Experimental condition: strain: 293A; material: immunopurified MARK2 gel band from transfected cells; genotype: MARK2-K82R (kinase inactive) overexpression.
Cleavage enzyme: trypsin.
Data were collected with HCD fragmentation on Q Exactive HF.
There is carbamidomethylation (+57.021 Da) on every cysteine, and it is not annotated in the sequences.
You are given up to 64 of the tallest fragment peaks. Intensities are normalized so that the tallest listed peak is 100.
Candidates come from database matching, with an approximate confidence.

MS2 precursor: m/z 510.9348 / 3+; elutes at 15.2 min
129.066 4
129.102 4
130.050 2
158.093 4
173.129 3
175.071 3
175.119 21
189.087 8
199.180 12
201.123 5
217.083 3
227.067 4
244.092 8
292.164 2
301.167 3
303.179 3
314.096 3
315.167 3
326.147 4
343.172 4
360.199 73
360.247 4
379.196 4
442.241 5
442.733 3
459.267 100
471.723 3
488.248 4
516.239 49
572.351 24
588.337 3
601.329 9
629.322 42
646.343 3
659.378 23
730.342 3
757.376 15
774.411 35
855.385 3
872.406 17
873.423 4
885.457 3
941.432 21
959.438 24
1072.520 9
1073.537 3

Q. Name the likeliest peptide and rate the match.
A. TREEIQDSLVGQR
Conf.: high, 99%

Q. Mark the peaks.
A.
459.267: y4
360.199: y3
516.239: b4
629.322: b5
774.411: y7
959.438: b8
572.351: y5
659.378: y6
941.432: b8-H2O
175.119: y1
872.406: b7
757.376: b6
1072.520: b9
601.329: a5
244.092: int QD
442.241: y4-NH3
201.123: int SL
343.172: y3-NH3
158.093: y1-NH3
488.248: a4
379.196: b6^2
855.385: b7-NH3
303.179: y2
885.457: y8-NH3
315.167: b5^2
173.129: int SL-CO
442.733: y8-H2O^2

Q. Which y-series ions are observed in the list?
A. y1, y2, y3, y4, y5, y6 and y7.

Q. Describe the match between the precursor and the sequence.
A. Compared with the calculated m/z (510.9339), the error amounts to +1.8 ppm.